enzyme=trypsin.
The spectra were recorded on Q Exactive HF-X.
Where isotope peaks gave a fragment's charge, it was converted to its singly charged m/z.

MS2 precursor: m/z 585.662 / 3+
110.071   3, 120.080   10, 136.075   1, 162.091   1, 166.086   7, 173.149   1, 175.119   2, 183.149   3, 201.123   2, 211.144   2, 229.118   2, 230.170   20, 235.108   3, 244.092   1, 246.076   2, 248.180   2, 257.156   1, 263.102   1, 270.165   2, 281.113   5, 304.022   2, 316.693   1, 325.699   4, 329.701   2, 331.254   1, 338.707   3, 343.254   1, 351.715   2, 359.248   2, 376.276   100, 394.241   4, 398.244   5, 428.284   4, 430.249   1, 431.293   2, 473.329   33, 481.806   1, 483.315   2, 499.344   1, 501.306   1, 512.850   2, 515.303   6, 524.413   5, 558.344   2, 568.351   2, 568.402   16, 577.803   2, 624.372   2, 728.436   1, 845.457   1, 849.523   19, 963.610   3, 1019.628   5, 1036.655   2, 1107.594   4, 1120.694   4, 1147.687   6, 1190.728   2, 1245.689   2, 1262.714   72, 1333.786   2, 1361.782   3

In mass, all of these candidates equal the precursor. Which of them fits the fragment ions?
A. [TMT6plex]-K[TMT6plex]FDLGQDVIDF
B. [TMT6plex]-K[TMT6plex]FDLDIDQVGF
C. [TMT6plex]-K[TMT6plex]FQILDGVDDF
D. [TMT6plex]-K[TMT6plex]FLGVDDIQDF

Which one? A, [TMT6plex]-K[TMT6plex]FDLGQDVIDF. Series b and y, matched ions: 8 for A, 4 for B, 2 for C and 2 for D.

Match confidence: almost certain
Explained peaks: 120.080 imm(F); 166.086 y1; 230.170 whole tag; 263.102 y2-H2O; 281.113 y2; 481.806 b4++; 849.523 b3; 1019.628 b5; 1147.687 b6; 1245.689 b7-NH3; 1262.714 b7; 1333.786 a8; 1361.782 b8